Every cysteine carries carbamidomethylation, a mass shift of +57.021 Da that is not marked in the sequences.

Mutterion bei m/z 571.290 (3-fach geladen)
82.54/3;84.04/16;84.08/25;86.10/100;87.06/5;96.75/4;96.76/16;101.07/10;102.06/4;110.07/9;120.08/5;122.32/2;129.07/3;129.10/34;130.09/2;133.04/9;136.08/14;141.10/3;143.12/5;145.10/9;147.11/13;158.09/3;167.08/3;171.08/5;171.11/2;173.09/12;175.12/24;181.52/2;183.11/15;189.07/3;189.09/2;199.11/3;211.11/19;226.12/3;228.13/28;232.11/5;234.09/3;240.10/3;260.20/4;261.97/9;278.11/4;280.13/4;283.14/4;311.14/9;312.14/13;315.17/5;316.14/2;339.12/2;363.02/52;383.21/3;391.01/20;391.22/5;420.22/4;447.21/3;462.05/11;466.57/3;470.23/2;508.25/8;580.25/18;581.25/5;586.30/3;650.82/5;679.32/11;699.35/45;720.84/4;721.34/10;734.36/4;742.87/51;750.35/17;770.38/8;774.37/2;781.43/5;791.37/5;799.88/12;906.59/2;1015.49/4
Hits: {"LNSPERPPTANSCLR": "98%"}
Molecular formula: C70H118N24O24S | Calculated monoisotopic mass: 1710.8472 Da | Intensity explained: 44% | Protein: MAM domain-containing protein (TRIADDRAFT_59475, B3S5U1) | Location: 760-774 | Order taken from the database: P7-L14
Peak assignments: 86.10 -> immonium L/I, 742.87 -> y13++, 699.35 -> y12++, 228.13 -> b2, 175.12 -> y1, 211.11 -> b2-NH3, 84.04 -> immonium E-H2O, 799.88 -> y14++, 133.04 -> immonium C(cam), 508.25 -> y9++, 315.17 -> b3, 791.37 -> y14-NH3++, 650.82 -> y11++, 87.06 -> immonium N, 1015.49 -> y9, 734.36 -> y13-NH3++, 102.06 -> immonium E, 586.30 -> y10++, 466.57 -> y12+++, 158.09 -> y1-NH3

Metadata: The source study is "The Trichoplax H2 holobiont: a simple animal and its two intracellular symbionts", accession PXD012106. Derived from Trichoplax sp. H2. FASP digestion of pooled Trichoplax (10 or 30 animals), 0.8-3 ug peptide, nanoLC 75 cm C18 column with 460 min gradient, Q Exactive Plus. Digestion enzyme: trypsin. Fragmentation = HCD.